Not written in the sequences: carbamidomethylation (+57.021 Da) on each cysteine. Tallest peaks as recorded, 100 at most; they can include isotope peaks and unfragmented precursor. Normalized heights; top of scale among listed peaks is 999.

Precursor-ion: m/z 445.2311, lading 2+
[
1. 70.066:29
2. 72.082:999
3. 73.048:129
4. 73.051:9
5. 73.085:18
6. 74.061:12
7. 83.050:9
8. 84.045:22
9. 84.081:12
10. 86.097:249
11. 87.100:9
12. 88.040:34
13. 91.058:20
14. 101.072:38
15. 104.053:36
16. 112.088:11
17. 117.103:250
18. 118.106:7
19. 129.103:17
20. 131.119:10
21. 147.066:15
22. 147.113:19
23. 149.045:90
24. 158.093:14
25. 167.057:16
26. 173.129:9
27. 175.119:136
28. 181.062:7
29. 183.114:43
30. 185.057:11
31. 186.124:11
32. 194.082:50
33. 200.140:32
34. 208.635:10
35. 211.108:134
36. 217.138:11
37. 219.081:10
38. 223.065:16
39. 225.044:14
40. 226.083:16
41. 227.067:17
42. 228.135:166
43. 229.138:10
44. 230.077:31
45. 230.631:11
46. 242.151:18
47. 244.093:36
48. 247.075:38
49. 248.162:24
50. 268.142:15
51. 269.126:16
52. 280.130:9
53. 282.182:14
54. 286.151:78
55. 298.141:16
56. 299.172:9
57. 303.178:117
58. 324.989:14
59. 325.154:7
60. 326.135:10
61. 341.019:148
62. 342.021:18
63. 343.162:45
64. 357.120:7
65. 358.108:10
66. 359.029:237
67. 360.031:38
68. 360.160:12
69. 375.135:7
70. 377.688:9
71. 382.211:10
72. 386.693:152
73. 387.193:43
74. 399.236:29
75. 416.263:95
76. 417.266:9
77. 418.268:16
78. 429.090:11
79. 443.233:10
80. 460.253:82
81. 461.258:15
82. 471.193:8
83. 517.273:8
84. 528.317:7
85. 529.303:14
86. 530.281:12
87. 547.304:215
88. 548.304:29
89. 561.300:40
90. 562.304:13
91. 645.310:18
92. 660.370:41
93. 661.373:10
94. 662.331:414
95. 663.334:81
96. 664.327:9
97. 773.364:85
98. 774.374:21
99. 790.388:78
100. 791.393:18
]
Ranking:
#1 VQDMIQR (firm)
Precursor mass error: -1.2 ppm
Taxon: Gibberella zeae
Measured neutral mass: 888.448 Da
Residues the ladder does not order: none
Marked peaks:
72.082	imm(V)
73.085	imm(V) 13C
84.045	imm(Q-NH3)
86.097	imm(L/I)
87.100	imm(L/I) 13C
88.040	imm(D)
101.072	imm(Q)
104.053	imm(M)
112.088	imm(R-NH3)
158.093	y1-NH3
175.119	y1
200.140	a2
211.108	b2-NH3
219.081	int DM-CO
228.135	b2
229.138	b2 13C
242.151	int IQ
244.093	int QD
247.075	int DM
286.151	y2-NH3
303.178	y2
325.154	b3-H2O
326.135	b3-NH3
343.162	b3
360.160	int DMI
375.135	int QDM
386.693	y6-H2O^2
387.193	y6-H2O^2 13C
399.236	y3-NH3
416.263	y3
417.266	y3 13C
530.281	y4-NH3
547.304	y4
548.304	y4 13C
645.310	y5-NH3
662.331	y5
663.334	y5 13C
773.364	y6-NH3
790.388	y6
791.393	y6 13C

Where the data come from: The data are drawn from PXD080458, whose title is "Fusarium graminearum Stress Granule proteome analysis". organism=Fusarium graminearum. The sample: extract: stress granule-enriched fraction. Proteins were subjected to digestion with trypsin. Mass spectrometer used: Q Exactive.